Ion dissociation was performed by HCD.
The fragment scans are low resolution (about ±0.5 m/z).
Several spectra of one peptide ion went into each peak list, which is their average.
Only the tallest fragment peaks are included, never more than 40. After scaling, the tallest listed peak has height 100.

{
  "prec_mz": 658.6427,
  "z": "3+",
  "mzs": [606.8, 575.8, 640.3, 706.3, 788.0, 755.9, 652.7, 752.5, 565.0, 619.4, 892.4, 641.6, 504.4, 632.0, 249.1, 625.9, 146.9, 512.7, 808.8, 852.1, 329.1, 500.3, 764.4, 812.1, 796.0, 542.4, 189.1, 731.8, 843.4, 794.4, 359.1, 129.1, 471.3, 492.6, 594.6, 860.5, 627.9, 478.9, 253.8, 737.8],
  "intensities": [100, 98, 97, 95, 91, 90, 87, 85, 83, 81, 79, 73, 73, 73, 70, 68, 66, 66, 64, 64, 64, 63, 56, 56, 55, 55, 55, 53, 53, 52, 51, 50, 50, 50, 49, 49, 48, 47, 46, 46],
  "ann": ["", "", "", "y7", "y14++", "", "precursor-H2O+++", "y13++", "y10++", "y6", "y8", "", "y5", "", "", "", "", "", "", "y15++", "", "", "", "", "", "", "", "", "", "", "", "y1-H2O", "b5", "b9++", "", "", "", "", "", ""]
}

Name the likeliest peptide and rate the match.
- LGTQANNM[+15.9949]HVWSDATGQK (almost certain)